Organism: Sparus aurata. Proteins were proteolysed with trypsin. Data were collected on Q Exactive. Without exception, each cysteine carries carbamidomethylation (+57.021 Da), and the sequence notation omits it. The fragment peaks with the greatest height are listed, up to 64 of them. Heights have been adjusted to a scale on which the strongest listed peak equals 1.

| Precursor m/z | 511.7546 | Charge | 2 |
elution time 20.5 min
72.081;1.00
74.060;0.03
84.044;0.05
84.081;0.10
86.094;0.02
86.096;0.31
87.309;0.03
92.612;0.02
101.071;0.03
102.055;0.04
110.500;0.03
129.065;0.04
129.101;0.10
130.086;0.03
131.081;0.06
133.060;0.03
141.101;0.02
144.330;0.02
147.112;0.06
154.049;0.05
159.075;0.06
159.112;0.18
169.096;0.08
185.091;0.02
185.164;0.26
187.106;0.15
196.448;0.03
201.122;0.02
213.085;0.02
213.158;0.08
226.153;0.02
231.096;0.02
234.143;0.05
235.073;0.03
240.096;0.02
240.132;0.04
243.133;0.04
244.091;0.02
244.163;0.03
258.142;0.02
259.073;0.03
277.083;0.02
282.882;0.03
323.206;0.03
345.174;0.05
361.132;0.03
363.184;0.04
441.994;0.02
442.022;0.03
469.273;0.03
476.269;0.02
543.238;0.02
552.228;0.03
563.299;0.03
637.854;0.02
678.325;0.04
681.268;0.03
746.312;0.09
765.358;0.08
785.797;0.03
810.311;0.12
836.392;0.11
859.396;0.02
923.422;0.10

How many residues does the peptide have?
Residue count: 10.

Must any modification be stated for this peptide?
Negative.

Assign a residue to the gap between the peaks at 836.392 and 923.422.
The gap equals 87.030 and corresponds to serine (S), which has a residue mass of 87.032.

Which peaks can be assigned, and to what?
y1 147.112, y2 234.143, y3 363.184, y4 476.269, y5 563.299, y6 678.325, y7 765.358, y8 836.392, y9 923.422, b2 187.106, b3 258.142, b4 345.174, y1-H2O 129.101, y1-NH3 130.086, b2-H2O 169.096, b3-H2O 240.132, a2 159.112, internal-SA-CO 131.081, internal-SA 159.075, internal-SI 201.122, internal-IE 243.133, internal-SASD 361.132, V immonium 72.081, E-H2O immonium 84.044, K-NH3 immonium 84.081, L/I immonium 86.096, E immonium 102.055

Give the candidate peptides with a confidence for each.
VSASDSIESK, 99%

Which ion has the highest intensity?
The ion at m/z 72.081 is V immonium, corresponding to the immonium ion of valine.

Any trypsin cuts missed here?
None.

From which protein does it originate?
B30.2/SPRY domain-containing protein (LOC115570588, A0A671Y6K9), residues 56 to 65 (not unique: other genes encoding it, 11).

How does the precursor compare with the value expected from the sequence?
The mass error is +1.8 ppm, as the calculated m/z is 511.7537.